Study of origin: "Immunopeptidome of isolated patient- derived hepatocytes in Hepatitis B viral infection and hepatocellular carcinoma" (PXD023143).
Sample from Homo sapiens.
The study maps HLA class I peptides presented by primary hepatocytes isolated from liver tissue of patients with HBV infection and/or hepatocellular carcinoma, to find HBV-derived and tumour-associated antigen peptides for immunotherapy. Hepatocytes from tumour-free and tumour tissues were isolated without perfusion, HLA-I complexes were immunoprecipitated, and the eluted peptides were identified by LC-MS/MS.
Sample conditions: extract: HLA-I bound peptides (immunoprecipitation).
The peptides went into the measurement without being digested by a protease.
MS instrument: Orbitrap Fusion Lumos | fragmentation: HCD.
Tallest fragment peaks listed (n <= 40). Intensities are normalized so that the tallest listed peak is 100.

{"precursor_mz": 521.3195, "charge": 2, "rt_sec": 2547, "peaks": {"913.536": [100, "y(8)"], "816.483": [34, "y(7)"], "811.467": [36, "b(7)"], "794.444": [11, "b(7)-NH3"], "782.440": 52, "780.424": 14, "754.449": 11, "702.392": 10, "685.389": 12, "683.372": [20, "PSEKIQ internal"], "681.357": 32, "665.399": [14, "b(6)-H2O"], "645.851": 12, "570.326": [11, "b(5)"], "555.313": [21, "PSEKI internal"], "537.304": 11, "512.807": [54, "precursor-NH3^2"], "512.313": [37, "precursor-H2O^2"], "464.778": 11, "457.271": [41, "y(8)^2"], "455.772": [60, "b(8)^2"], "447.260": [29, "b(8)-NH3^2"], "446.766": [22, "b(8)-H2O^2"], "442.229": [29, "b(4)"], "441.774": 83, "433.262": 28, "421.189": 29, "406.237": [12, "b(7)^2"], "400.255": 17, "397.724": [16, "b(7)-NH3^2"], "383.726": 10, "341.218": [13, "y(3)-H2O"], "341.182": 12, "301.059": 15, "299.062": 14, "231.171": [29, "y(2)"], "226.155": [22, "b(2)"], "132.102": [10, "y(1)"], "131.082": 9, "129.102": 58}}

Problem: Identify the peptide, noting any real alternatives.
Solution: {"KPSEKIQVL": 0.99}

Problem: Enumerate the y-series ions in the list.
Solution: y1, y2, y7 and y8.

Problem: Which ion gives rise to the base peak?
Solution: Ion: y(8). m/z: 913.536. Corresponds to the last 8 residues (PSEKIQVL), charge 1+.

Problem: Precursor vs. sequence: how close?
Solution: Theory gives m/z 521.3188; the error is then +1.4 ppm.